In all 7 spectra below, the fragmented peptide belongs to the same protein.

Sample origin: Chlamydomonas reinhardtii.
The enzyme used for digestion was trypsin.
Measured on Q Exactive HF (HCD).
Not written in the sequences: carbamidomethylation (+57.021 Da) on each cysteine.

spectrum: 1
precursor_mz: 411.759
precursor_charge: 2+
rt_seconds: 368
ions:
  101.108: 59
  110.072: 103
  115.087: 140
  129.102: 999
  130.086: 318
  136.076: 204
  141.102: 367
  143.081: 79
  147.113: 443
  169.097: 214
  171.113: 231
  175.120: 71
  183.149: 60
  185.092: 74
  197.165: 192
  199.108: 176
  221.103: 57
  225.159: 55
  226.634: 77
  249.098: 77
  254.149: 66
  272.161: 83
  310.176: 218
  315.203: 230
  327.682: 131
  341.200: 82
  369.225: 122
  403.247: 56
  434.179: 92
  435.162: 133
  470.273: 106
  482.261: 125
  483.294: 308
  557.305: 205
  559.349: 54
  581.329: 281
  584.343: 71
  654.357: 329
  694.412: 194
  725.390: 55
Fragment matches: 101.11 a1, 129.10 y1-18, 130.09 y1-17, 136.08 Y immonium, 147.11 y1, 225.16 b2-17, 254.15 VAT-18 internal, 272.16 VAT internal, 310.18 y2, 403.25 precursor-17^2, 482.26 y4, 581.33 y5, 694.41 y6
Sequences that fit:
* KIVATYK [very strong]

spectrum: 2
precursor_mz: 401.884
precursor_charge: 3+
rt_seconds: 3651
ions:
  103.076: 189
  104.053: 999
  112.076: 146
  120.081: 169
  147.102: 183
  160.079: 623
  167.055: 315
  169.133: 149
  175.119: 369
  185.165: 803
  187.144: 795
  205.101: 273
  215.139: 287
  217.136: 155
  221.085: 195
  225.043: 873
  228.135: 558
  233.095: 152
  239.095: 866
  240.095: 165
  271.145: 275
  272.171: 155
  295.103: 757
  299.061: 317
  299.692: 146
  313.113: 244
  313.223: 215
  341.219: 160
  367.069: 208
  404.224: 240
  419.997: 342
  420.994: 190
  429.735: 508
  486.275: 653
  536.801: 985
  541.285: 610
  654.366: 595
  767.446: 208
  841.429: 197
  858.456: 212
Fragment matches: 104.05 M immonium, 175.12 y1, 205.10 a2, 233.10 b2, 272.17 y2, 299.69 y5^2, 429.74 y7^2, 486.28 y8^2, 536.80 y9^2, 841.43 y7-17, 858.46 y7
Sequences that fit:
* MTIMEAVRPR [very strong]

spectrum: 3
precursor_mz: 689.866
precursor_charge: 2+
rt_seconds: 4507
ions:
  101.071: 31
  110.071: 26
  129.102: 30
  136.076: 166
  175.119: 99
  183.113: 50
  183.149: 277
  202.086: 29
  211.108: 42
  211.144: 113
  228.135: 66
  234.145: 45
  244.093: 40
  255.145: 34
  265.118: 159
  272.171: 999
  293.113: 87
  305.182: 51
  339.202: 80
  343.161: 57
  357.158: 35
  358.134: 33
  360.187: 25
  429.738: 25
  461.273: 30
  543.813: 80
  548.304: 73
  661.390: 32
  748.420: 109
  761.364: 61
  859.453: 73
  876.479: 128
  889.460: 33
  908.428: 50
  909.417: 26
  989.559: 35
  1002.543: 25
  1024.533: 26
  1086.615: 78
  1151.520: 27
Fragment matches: 101.07 Q immonium, 129.10 y1-18, 136.08 Y immonium, 234.15 y2, 265.12 a2, 293.11 b2, 305.18 y3, 339.20 PIQ internal, 429.74 y9-18^2, 461.27 y5, 543.81 y11^2, 548.30 y6, 661.39 y7, 748.42 y8, 859.45 y9-17, 876.48 y9, 989.56 y10, 1086.62 y11
Sequences that fit:
* YEPIQSISGVASK [very strong]
Apparently also in the isolation window: LNDQFCITDPR (2+), giving 175.12 y1, 228.14 b2, 272.17 y2, 343.16 b3, 761.36 y6, 908.43 y7, 1151.52 y9

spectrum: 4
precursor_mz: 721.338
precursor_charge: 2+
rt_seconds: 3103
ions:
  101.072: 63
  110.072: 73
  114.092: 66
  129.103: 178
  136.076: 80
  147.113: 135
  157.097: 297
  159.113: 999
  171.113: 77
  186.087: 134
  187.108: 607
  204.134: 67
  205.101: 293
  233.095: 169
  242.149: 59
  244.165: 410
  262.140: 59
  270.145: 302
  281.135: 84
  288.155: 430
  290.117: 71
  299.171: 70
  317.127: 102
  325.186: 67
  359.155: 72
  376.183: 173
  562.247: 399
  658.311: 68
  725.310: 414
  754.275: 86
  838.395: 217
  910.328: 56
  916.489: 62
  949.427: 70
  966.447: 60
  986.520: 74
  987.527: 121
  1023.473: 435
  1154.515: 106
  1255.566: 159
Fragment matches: 101.07 Q immonium, 129.10 y1-18, 136.08 Y immonium, 147.11 y1, 159.11 a2, 186.09 GQ internal, 187.11 b2, 205.10 TM-28 internal, 233.10 TM internal, 242.15 QL internal, 262.14 y2, 270.15 b3-18, 288.16 b3, 290.12 TMG internal, 299.17 GQL internal, 317.13 MGQ internal, 359.16 y3-17, 376.18 y3, 562.25 y5, 725.31 y6, 838.40 y7, 949.43 y8-17, 966.45 y8, 1023.47 y9, 1154.52 y10, 1255.57 y11
Sequences that fit:
* SVTMGQLYGENDK [very strong]

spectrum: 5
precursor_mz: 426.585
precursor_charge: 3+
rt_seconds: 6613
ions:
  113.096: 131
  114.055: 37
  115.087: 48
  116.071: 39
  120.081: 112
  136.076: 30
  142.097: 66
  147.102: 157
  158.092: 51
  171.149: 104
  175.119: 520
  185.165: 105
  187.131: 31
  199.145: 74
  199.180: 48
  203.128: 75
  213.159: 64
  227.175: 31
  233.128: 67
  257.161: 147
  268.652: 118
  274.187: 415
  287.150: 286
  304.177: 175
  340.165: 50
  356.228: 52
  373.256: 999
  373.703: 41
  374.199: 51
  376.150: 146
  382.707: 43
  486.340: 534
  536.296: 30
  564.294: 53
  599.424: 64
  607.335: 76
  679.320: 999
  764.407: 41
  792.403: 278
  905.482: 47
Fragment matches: 120.08 F immonium, 136.08 Y immonium, 158.09 y1-17, 171.15 VV-28 internal, 175.12 y1, 185.17 LV-28 internal, 187.13 y3^2, 199.15 VV internal, 199.18 LL-28 internal, 213.16 LV internal, 227.18 LL internal, 257.16 y2-17, 274.19 y2, 287.15 b2-17, 304.18 b2, 340.17 b5^2, 356.23 y3-17, 373.26 y3, 376.15 PYD internal, 486.34 y4, 536.30 a4, 564.29 b4, 599.42 y5, 679.32 b5, 764.41 a6, 792.40 b6, 905.48 b7
Sequences that fit:
* FRPYDLLVVR [very strong]

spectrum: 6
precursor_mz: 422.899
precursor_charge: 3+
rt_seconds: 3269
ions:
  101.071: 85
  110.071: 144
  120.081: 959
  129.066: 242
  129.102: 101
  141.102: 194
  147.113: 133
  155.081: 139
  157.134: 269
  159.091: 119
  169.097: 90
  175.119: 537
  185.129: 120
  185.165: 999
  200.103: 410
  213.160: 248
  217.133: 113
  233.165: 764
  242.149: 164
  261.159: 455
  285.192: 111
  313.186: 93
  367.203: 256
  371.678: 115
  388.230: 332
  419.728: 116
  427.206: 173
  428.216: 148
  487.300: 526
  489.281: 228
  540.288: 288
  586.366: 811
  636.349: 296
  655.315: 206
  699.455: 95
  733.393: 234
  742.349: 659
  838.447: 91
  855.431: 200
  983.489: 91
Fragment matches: 110.07 H immonium, 175.12 y1, 185.17 a2, 200.10 AGA internal, 213.16 b2, 242.15 LAG internal, 313.19 LAGA internal, 371.68 y6^2, 427.21 y3, 428.22 y7^2, 540.29 y4, 655.32 y5, 742.35 y6, 855.43 y7, 983.49 y9
Sequences that fit:
* VLAGALSDLHDR [very strong]
Apparently also in the isolation window: FLVVAAAR (2+), giving 261.16 b2, 388.23 y4, 487.30 y5, 586.37 y6, 699.46 y7

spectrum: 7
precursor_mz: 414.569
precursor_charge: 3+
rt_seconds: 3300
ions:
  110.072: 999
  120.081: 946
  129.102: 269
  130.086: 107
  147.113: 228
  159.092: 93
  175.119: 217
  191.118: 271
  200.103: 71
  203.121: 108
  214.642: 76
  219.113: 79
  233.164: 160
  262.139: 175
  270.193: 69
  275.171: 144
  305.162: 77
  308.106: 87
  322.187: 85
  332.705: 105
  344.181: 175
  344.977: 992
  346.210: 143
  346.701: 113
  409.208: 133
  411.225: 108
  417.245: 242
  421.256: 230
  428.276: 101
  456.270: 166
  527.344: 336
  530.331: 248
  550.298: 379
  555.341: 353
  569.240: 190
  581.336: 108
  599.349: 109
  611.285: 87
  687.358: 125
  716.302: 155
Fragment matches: 110.07 H immonium, 120.08 F immonium, 159.09 W immonium, 175.12 y1, 270.19 b2, 305.16 y2-17, 322.19 y2, 344.18 y5^2, 346.70 b5^2, 411.23 b6^2, 421.26 y3, 428.28 a3, 456.27 b3, 527.34 a4, 550.30 y4, 555.34 b4, 687.36 y5
Sequences that fit:
* RLWVHEVFR [very strong]

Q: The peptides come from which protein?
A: AAA+ ATPase domain-containing protein (CHLRE_16g685450v5, A0A2K3CUR8).